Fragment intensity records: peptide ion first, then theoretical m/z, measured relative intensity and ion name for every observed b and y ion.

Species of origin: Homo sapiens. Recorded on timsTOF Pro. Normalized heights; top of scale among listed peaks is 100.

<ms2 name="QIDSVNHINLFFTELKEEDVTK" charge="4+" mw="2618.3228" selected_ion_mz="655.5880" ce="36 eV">
<mzs>591.2985 669.8430 720.3410 794.3792 848.4360 1088.5679 1090.5626 1485.7472</mzs>
<intensities>66 100 56 72 99 39 31 28</intensities>
<label>"y5" "y11^2" "y6" "b7" "y7" "y18^2" "y9" "y12"</label>
</ms2>

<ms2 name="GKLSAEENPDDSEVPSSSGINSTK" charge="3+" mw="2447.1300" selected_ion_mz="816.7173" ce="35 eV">
<mzs>248.1605 449.2354 489.2485 538.7828 578.7595 586.3195 619.3409 686.7968 715.3621 736.3310 810.3734 829.4050 880.4371 977.4898 1075.4720 1076.5582 1156.5117 1372.5863 1471.6547</mzs>
<intensities>74 50 100 49 60 52 8 63 13 70 72 19 37 54 56 48 34 19 33</intensities>
<label>"y2" "y4" "y10^2" "y11^2" "b11^2" "b6" "y6" "b13^2" "b7" "b14^2" "y16^2" "b8" "y9" "y10" "y21^2" "y11" "b11" "b13" "b14"</label>
</ms2>

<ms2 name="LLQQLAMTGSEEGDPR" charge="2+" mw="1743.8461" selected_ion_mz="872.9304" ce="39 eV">
<mzs>272.1717 355.2340 444.2201 483.2926 596.3766 667.4138 789.3373 798.4542 846.3588 899.5019 947.4065 1078.4470 1149.4841 1262.5681 1301.6406 1518.6853</mzs>
<intensities>89 67 62 58 49 38 82 100 17 71 65 52 45 17 41 8</intensities>
<label>"y2" "b3" "y4" "b4" "b5" "b6" "y7" "b7" "y8" "b8" "y9" "y10" "y11" "y12" "b12" "y14"</label>
</ms2>